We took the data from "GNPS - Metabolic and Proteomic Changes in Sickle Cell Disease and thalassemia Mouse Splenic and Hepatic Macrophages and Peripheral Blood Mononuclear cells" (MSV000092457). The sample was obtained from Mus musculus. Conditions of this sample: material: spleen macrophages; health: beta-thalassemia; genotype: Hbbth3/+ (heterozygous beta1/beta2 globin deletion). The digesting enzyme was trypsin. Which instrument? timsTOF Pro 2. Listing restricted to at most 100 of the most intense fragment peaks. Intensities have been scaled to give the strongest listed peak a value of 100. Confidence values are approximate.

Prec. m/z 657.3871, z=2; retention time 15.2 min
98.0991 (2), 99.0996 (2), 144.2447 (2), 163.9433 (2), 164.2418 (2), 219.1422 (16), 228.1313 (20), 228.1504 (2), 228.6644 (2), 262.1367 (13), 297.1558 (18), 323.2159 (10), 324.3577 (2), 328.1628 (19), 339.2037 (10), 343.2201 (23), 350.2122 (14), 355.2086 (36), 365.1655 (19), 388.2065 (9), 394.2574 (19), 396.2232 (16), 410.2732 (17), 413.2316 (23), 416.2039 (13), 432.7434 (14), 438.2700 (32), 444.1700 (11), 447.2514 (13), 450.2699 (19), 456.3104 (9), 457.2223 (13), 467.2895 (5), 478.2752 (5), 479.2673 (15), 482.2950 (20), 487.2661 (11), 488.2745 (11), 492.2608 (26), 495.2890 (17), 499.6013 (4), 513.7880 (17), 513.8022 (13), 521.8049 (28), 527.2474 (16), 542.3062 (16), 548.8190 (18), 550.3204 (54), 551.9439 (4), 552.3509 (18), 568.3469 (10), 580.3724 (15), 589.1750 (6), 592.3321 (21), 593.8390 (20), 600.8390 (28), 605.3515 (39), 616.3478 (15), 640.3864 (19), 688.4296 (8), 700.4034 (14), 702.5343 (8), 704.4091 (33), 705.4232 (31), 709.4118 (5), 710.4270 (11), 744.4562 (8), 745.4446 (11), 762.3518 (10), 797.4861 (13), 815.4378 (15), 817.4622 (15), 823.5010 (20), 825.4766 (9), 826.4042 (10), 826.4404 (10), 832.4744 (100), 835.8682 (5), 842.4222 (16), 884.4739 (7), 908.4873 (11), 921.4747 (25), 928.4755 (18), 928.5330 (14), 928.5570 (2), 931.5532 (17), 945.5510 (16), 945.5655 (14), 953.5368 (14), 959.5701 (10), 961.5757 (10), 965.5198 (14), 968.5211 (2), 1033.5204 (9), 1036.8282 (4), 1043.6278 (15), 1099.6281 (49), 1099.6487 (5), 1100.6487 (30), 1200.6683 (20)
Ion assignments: internal PIQ (339.2037); y3 (355.2086); internal IHH (388.2065); internal GPIQ (396.2232); internal PIQV (438.2700); internal QVIH (478.2752); b5 (482.2950); y4 (492.2608); y9^2 (521.8049); b10^2 (548.8190); y10^2 (550.3204); y11-NH3^2 (592.3321); y11^2 (600.8390); y5 (605.3515); y6 (704.4091); b7 (709.4118); y7-NH3 (815.4378); y7 (832.4744); y8-NH3 (928.5330); y8 (945.5655); b9 (959.5701); y10 (1099.6281); y11 (1200.6683)
Likeliest peptide: LTGPIQVIHHAK
Estimated probability: 0.99
Modified residues: none
Formula: C60H100N18O15
Precursor error: -1.5 ppm
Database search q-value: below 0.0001
Protein: FYN-binding protein 1 (Fyb1, O35601)
Location: 494-505
Protein's organism: Mus musculus
Stretches of unproven order: A11-K12